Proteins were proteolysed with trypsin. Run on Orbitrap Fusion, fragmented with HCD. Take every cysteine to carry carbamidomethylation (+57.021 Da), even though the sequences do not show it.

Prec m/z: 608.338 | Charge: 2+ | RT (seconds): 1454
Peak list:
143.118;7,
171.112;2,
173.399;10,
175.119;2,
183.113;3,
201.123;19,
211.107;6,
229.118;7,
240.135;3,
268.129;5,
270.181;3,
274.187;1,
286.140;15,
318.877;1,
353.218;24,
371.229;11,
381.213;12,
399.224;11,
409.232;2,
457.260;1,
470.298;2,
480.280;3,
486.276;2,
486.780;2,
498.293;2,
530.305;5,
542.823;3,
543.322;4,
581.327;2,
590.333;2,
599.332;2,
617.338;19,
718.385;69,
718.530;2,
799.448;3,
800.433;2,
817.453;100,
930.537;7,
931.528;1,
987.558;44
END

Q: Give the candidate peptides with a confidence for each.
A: EVGIVTSNAAVR (confidence 99%)

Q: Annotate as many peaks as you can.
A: internal GI-CO at 143.118, internal GI at 171.112, y1 at 175.119, a2 at 201.123, b2-H2O at 211.107, b2 at 229.118, b3-H2O at 268.129, internal VGI at 270.181, y2 at 274.187, b3 at 286.140, a4 at 371.229, b4-H2O at 381.213, b4 at 399.224, y8++ at 409.232, y9-NH3++ at 457.260, a5 at 470.298, b5-H2O at 480.280, b5 at 498.293, y5 at 530.305, b6-H2O at 581.327, y6 at 617.338, y7 at 718.385, y8-H2O at 799.448, y8-NH3 at 800.433, y8 at 817.453, y9 at 930.537, y10 at 987.558

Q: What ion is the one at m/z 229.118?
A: m/z: 229.118 | Ion: b2 | Description: the first 2 residues (EV), charge 1+